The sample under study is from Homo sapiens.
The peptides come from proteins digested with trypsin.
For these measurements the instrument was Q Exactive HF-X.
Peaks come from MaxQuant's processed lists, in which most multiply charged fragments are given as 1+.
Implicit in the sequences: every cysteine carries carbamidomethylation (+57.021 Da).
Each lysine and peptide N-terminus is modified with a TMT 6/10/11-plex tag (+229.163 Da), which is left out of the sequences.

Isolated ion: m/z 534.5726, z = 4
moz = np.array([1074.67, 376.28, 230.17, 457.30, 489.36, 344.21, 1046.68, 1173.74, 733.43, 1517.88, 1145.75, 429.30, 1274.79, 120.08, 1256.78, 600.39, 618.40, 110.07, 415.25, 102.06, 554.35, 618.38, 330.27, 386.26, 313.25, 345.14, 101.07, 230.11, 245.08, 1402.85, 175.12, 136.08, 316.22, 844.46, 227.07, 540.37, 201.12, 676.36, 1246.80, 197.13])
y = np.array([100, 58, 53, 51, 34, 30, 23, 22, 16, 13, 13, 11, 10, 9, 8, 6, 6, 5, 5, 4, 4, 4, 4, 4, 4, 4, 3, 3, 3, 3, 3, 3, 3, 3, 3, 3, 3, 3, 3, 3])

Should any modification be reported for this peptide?
No.

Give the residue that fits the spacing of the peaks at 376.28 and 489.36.
The separation is 113.08, consistent with leucine or isoleucine (L/I) at residue mass 113.08.

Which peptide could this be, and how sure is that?
NLPYKVTQDELK
Est. probability: 99%

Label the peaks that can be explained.
1074.67 b5 | 376.28 y1 | 230.17 cleaved tag | 457.30 b2 | 489.36 y2 | 344.21 b1 | 1046.68 a5 | 1173.74 b6 | 733.43 y4 | 1517.88 b9 | 1145.75 a6 | 429.30 a2 | 1274.79 b7 | 1256.78 b7-H2O | 600.39 y3-H2O | 618.40 y3 | 102.06 imm(E) | 554.35 b3 | 618.38 int PYK | 345.14 int TQD | 101.07 imm(Q) | 230.11 int TQ | 245.08 int DE | 1402.85 b8 | 136.08 imm(Y) | 316.22 a1 | 844.46 y5-NH3 | 227.07 int DE-H2O | 201.12 int VT | 1246.80 a7